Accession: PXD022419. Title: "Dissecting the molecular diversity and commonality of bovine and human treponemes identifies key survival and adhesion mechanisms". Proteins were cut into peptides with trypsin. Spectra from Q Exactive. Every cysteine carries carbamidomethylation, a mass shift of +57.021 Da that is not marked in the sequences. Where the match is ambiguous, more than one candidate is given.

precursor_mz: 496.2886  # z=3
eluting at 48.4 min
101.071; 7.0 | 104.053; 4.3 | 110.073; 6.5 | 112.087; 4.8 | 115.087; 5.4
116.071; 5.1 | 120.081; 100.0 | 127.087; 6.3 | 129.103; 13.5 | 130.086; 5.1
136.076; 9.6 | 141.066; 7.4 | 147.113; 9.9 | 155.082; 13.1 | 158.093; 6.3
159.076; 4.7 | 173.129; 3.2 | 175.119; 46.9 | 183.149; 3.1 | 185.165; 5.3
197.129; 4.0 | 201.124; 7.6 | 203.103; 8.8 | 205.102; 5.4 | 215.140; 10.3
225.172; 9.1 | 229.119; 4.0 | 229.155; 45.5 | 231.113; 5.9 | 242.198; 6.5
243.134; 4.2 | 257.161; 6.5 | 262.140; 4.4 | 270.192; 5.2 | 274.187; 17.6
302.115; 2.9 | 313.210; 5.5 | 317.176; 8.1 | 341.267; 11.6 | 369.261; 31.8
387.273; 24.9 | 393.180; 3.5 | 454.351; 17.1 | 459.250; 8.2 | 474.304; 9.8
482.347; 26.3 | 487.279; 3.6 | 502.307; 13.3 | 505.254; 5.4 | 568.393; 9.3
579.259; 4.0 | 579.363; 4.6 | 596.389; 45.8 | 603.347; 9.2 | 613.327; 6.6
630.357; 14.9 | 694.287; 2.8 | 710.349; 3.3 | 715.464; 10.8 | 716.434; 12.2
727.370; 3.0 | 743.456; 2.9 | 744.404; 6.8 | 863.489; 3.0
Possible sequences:
  RIVLNFNQDIVR - very strong
Formula: C66H111N21O18 | Theoretical neutral mass: 1485.8416 Da | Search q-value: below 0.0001 | Source protein: KaiC-like domain-containing protein (HMPREF9195_00760, A0AA87NS20) | Stretches of unproven order: R1-I2, Q8-D9
Fragment annotation: 120.081 = Imm-F, 175.119 = y1, 596.389 = b5, 369.261 = b3, 482.347 = b4, 387.273 = y3, 274.187 = y2, 454.351 = a4, 630.357 = y5, 341.267 = a3, 715.464 = a6, 568.393 = a5, 201.124 = int(DI-CO), 101.071 = Imm-Q, 744.404 = y6, 613.327 = y5-NH3, 242.198 = a2, 257.161 = y2-NH3, 158.093 = y1-NH3, 127.087 = b2-NH3^2+, 270.192 = b2, 112.087 = Imm-R-NH3, 579.363 = b5-NH3, 229.119 = int(DI), 727.370 = y6-NH3, 743.456 = b6